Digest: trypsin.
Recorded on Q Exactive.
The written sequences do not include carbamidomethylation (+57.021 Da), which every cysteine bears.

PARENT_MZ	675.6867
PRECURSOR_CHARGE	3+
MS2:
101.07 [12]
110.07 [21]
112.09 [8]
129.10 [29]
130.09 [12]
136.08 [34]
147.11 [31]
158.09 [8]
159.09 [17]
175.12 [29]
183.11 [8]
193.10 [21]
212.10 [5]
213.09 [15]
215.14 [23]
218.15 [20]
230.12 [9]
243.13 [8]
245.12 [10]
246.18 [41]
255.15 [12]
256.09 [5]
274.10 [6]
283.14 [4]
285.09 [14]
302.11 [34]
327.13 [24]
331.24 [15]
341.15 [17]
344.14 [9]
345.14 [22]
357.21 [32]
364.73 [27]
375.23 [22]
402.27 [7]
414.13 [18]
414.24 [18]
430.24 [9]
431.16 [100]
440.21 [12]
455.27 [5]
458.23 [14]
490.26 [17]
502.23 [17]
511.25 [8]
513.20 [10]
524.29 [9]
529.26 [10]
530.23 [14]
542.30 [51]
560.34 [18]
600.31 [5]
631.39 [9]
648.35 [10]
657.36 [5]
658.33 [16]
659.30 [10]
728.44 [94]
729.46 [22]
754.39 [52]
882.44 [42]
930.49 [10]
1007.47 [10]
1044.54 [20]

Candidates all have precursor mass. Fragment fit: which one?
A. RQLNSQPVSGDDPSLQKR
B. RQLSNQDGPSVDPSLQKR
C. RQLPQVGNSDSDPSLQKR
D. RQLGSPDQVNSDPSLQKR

Select D (RQLGSPDQVNSDPSLQKR).

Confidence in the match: secure
Fragment matches: y1 at 175.12, y5 at 631.39, y6 at 728.44, y6++ at 364.73, y8 at 930.49, y9 at 1044.54, b4 at 455.27, b5 at 542.30, b7 at 754.39, b8 at 882.44, y1-NH3 at 158.09, y3-NH3 at 414.24, b5-H2O at 524.29, internal-PDQ at 341.15, internal-PDQV at 440.21, imm. Q at 101.07, imm. R-NH3 at 112.09